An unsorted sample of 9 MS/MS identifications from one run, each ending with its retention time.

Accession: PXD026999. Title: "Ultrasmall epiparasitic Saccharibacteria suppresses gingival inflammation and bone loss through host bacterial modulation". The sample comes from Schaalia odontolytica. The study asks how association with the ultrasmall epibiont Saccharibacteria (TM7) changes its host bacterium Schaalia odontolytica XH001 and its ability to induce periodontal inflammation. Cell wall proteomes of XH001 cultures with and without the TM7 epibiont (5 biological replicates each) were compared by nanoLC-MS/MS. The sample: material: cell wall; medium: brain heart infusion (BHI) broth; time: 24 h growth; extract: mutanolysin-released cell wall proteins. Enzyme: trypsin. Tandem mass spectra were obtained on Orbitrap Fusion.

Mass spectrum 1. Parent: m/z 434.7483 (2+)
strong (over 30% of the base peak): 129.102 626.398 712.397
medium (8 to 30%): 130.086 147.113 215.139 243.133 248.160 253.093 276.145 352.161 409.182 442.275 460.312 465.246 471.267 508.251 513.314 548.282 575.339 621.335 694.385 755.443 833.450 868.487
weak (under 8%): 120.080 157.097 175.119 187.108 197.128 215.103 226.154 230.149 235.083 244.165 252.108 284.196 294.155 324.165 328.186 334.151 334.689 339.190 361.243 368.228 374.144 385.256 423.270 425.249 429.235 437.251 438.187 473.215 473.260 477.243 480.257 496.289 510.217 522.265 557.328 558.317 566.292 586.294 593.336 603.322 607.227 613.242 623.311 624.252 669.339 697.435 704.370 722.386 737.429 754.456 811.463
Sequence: GVHDVLTK
Confidence: 99%
Marked peaks: 129.102 = a2+, 130.086 = y1-NH3+, 147.113 = y1+, 157.097 = b2+, 187.108 = int(DV-CO), 197.128 = int(LT-H2O), 215.103 = int(DV), 215.139 = int(LT), 230.149 = y2-H2O+, 248.160 = y2+, 253.093 = int(HD), 276.145 = b3-H2O+, 294.155 = b3+, 328.186 = int(DVL), 352.161 = int(VHD), 361.243 = y3+, 409.182 = b4+, 429.235 = int(DVLT), 460.312 = y4+, 465.246 = int(HDVL), 480.257 = a5+, 508.251 = b5+, 557.328 = y5-H2O+, 558.317 = y5-NH3+, 575.339 = y5+, 593.336 = a6+, 603.322 = b6-H2O+, 621.335 = b6+, 694.385 = y6-H2O+, 704.370 = b7-H2O+, 712.397 = y6+, 722.386 = b7+, 811.463 = y7+, 868.487 = precursor+
tR = 156.9 min

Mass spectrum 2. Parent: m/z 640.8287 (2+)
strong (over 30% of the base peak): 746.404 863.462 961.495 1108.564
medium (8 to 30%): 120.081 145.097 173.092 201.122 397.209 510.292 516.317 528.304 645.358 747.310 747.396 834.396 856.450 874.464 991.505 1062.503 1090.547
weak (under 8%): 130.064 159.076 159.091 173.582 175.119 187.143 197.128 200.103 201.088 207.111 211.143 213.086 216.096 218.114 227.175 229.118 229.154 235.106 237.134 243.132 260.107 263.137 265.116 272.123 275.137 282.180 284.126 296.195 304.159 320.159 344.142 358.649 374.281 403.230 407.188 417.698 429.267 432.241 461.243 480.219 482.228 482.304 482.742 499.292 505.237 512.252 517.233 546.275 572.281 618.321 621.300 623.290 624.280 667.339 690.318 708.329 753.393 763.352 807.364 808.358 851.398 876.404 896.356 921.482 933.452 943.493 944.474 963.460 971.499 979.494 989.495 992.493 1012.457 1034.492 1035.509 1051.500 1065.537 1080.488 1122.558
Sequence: TAFSQTELVER
Confidence: 99%
Marked peaks: 120.081 = Imm-F, 145.097 = a2+, 173.092 = b2+, 175.119 = y1+, 201.122 = int(VE-CO), 207.111 = int(FS-CO), 216.096 = int(SQ), 229.118 = int(VE), 235.106 = int(FS), 243.132 = int(EL), 304.159 = y2+, 320.159 = b3+, 403.230 = y3+, 407.188 = b4+, 499.292 = y4-NH3+, 516.317 = y4+, 546.275 = y9-NH3++, 645.358 = y5+, 746.404 = y6+, 856.450 = y7-H2O+, 874.464 = y7+, 943.493 = y8-H2O+, 944.474 = y8-NH3+, 961.495 = y8+, 1090.547 = y9-H2O+, 1108.564 = y9+
tR = 149.5 min

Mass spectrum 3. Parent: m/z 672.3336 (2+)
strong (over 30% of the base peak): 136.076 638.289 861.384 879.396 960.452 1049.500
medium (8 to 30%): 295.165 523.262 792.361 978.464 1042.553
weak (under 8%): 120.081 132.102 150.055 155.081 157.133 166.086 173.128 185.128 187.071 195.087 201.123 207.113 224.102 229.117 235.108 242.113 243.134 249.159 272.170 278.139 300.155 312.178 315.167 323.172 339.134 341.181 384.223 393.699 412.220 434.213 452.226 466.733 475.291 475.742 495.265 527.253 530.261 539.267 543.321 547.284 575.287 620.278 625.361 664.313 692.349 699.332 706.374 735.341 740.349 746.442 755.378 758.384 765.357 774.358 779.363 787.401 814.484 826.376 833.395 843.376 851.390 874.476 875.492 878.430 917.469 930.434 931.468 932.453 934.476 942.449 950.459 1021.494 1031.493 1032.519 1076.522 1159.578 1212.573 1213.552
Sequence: HGGSLADPGSVAYL
Confidence: 99%
Marked peaks: 132.102 = y1+, 136.076 = Imm-Y, 155.081 = int(PG), 157.133 = int(LA-CO), 173.128 = int(SL-CO), 185.128 = int(LA), 187.071 = int(AD), 195.087 = b2+, 201.123 = int(SL), 207.113 = int(AY-CO), 224.102 = int(PGS-H2O), 235.108 = int(AY), 242.113 = int(PGS), 295.165 = y2+, 300.155 = int(LAD), 315.167 = int(GGSL), 341.181 = int(PGSV), 412.220 = int(PGSVA), 434.213 = b5-H2O+, 452.226 = b5+, 495.265 = a6+, 523.262 = b6+, 620.278 = b7-H2O+, 638.289 = b7+, 706.374 = y7+, 735.341 = b8+, 774.358 = b9-H2O+, 792.361 = b9+, 861.384 = b10-H2O+, 879.396 = b10+, 960.452 = b11-H2O+, 978.464 = b11+, 1031.493 = b12-H2O+, 1049.500 = b12+, 1212.573 = b13+
tR = 156.9 min

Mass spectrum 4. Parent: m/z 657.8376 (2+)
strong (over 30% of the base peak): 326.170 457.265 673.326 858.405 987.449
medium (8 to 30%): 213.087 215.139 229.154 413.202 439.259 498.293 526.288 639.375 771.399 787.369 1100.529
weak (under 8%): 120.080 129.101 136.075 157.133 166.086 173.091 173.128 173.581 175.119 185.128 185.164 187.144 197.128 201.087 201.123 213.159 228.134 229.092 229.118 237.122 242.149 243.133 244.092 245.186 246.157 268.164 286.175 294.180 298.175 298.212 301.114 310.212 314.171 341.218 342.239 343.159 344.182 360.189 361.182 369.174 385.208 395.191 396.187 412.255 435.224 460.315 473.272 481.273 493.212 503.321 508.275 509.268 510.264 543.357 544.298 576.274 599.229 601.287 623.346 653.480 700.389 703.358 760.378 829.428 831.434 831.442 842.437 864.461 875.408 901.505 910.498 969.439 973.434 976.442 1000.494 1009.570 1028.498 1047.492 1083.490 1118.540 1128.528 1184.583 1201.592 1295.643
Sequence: LTLEANPNTDAR
Confidence: 99%
Marked peaks: 173.091 = int(EA-CO), 175.119 = y1+, 187.144 = a2+, 197.128 = b2-H2O+, 201.087 = int(EA), 215.139 = b2+, 243.133 = int(LE), 246.157 = y2+, 310.212 = b3-H2O+, 314.171 = int(LEA), 326.170 = int(TLE-H2O), 344.182 = int(TLE), 361.182 = y3+, 439.259 = b4-H2O+, 457.265 = b4+, 576.274 = y5+, 673.326 = y6+, 787.369 = y7+, 858.405 = y8+, 969.439 = y9-H2O+, 987.449 = y9+, 1100.529 = y10+
tR = 141.0 min

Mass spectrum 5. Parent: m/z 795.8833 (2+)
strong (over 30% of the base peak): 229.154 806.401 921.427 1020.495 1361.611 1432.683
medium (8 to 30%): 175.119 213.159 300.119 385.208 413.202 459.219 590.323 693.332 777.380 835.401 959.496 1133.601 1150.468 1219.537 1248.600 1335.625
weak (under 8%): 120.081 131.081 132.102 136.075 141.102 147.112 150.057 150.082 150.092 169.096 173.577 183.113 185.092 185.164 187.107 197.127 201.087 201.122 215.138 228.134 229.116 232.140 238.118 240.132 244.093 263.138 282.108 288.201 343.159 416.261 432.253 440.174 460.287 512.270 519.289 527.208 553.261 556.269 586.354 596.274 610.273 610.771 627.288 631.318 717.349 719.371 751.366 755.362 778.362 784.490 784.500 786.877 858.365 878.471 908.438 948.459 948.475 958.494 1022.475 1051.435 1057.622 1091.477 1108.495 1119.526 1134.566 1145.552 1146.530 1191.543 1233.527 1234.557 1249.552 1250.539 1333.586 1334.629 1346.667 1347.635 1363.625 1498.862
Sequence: GTPSDIVDSEASVTGR
Confidence: 99%
Marked peaks: 131.081 = a2+, 169.096 = int(SV-H2O), 175.119 = y1+, 183.113 = int(VT-H2O), 185.092 = int(PS), 185.164 = int(IV-CO), 187.107 = int(SV), 201.087 = int(EA), 201.122 = int(VT), 213.159 = int(IV), 228.134 = a3+, 229.116 = int(DI), 232.140 = y2+, 238.118 = b3-H2O+, 282.108 = int(PSD-H2O), 300.119 = int(PSD), 343.159 = b4+, 413.202 = int(PSDI), 432.253 = y4+, 440.174 = b5-H2O+, 512.270 = int(PSDIV), 519.289 = y5+, 553.261 = b6-H2O+, 590.323 = y6+, 719.371 = y7+, 786.877 = precursor-H2O++, 806.401 = y8+, 921.427 = y9+, 1020.495 = y10+, 1133.601 = y11+, 1248.600 = y12+, 1335.625 = y13+, 1432.683 = y14+
tR = 138.0 min

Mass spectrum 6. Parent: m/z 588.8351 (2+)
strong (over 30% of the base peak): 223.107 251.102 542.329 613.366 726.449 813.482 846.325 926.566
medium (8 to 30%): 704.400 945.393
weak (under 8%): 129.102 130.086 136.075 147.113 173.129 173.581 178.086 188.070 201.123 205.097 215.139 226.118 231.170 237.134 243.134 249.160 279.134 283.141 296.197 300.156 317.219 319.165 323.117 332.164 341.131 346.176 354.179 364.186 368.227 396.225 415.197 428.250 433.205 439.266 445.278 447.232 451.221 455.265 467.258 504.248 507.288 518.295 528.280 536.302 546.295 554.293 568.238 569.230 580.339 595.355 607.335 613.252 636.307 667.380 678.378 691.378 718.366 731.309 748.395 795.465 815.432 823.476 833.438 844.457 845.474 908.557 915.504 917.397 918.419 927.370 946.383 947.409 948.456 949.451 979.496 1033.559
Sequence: SYLSLAPQGLK
Confidence: 99%
Marked peaks: 129.102 = y1-H2O+, 130.086 = y1-NH3+, 136.075 = Imm-Y, 147.113 = y1+, 173.129 = int(LS-CO), 201.123 = int(LS), 223.107 = a2+, 226.118 = int(PQ), 251.102 = b2+, 283.141 = int(PQG), 317.219 = y3+, 346.176 = b3-H2O+, 354.179 = int(APQG), 364.186 = b3+, 396.225 = int(PQGL), 428.250 = y4-NH3+, 433.205 = b4-H2O+, 445.278 = y4+, 451.221 = b4+, 542.329 = y5+, 546.295 = b5-H2O+, 613.366 = y6+, 726.449 = y7+, 795.465 = y8-H2O+, 813.482 = y8+, 908.557 = y9-H2O+, 926.566 = y9+
tR = 157.0 min

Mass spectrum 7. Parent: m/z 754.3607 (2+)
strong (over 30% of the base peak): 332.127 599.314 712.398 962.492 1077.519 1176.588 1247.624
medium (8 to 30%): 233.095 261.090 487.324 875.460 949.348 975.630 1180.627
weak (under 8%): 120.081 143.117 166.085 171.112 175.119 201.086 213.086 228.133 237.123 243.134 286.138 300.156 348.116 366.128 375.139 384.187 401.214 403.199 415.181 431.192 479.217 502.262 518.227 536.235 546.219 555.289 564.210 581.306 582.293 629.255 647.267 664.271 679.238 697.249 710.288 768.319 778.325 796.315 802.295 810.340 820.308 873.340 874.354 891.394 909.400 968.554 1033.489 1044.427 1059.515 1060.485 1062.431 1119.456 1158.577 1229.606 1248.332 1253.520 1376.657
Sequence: MEAVDSYIPTPER
Confidence: 99%
Marked peaks: 143.117 = int(AV-CO), 171.112 = int(AV), 175.119 = y1+, 201.086 = int(EA), 233.095 = a2+, 261.090 = b2+, 286.138 = int(AVD), 300.156 = int(EAV), 332.127 = b3+, 348.116 = int(DSY-H2O), 366.128 = int(DSY), 384.187 = y3-NH3+, 401.214 = y3+, 403.199 = a4+, 415.181 = int(EAVD), 431.192 = b4+, 502.262 = y4+, 518.227 = a5+, 546.219 = b5+, 581.306 = y5-H2O+, 582.293 = y5-NH3+, 599.314 = y5+, 712.398 = y6+, 768.319 = a7+, 796.315 = b7+, 875.460 = y7+, 891.394 = b8-H2O+, 909.400 = b8+, 962.492 = y8+, 1059.515 = y9-H2O+, 1060.485 = y9-NH3+, 1077.519 = y9+, 1158.577 = y10-H2O+, 1176.588 = y10+, 1229.606 = y11-H2O+, 1247.624 = y11+, 1376.657 = y12+
tR = 150.8 min

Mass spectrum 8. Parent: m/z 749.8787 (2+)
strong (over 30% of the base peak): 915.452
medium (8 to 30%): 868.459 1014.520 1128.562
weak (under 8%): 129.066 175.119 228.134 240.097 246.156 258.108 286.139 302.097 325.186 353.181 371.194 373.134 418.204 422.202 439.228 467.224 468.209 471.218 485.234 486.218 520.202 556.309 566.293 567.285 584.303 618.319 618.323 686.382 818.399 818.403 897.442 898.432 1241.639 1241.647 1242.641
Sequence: EQINVPAETVGDAR
Confidence: 99%
Marked peaks: 175.119 = y1+, 228.134 = int(IN), 240.097 = b2-H2O+, 246.156 = y2+, 258.108 = b2+, 353.181 = b3-H2O+, 371.194 = b3+, 418.204 = y4+, 467.224 = b4-H2O+, 468.209 = b4-NH3+, 485.234 = b4+, 556.309 = a5+, 566.293 = b5-H2O+, 584.303 = b5+, 618.319 = y6+, 818.399 = y8+, 897.442 = y9-H2O+, 898.432 = y9-NH3+, 915.452 = y9+, 1014.520 = y10+, 1128.562 = y11+, 1241.647 = y12+, 1242.641 = y12+ 13C
tR = 139.3 min

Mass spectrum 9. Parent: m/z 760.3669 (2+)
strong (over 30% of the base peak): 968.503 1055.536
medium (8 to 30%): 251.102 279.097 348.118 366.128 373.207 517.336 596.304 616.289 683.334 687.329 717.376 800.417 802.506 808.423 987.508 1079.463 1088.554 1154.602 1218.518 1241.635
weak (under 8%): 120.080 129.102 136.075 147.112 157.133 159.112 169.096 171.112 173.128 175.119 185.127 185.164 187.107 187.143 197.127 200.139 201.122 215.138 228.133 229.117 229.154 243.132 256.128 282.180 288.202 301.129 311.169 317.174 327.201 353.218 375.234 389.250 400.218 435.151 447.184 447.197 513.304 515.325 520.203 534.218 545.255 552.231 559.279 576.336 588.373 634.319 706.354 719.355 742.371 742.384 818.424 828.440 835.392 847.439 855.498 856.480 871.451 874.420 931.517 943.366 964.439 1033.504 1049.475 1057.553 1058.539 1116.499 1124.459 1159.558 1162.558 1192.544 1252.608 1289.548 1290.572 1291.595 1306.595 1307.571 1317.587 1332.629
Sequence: DYSVSPALAAGDPEK
Confidence: 99%
Marked peaks: 129.102 = y1-H2O+, 136.075 = Imm-Y, 147.112 = y1+, 157.133 = int(AL-CO), 159.112 = int(SV-CO), 169.096 = int(PA), 185.127 = int(AL), 187.107 = int(SV), 251.102 = a2+, 256.128 = int(SPA), 279.097 = b2+, 282.180 = int(PAL), 327.201 = int(ALAA), 348.118 = b3-H2O+, 353.218 = int(PALA), 366.128 = b3+, 373.207 = y3+, 447.184 = b4-H2O+, 534.218 = b5-H2O+, 545.255 = y5+, 552.231 = b5+, 616.289 = y6+, 687.329 = y7+, 800.417 = y8+, 871.451 = y9+, 968.503 = y10+, 1055.536 = y11+, 1154.602 = y12+, 1241.635 = y13+
tR = 145.0 min